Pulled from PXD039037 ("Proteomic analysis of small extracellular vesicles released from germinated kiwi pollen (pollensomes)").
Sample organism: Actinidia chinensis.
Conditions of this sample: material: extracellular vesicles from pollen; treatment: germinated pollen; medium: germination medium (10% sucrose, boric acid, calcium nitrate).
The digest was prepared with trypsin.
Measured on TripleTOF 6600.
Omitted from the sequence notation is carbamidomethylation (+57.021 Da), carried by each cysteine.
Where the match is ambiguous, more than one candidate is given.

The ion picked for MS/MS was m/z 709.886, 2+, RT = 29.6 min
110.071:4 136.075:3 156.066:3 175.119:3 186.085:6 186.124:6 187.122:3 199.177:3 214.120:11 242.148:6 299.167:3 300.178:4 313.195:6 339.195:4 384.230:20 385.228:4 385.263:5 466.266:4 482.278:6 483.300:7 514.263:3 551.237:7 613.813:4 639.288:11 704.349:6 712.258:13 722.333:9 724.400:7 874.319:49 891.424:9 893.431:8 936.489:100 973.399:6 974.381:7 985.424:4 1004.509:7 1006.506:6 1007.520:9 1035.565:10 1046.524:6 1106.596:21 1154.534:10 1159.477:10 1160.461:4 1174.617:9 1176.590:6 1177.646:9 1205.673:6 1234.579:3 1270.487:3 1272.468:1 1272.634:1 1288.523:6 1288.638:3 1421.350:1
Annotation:
mz,ion
175.119,y1
482.278,y4
724.400,y6
936.489,y8
1035.565,y9
1106.596,y10
1205.673,y11
214.120,b2
384.230,b4
483.300,b5
466.266,b5-NH3
186.124,a2
110.071,immonium H
Proposed peptides:
- NVVAVPDLEHAVR (prob. 90%)
Cleavages seen: 7 of 12
Observed mass: 1417.757 Da
Order not fixed by the main ion series: N1-V2, P6-D7, L8-E9, H10-V12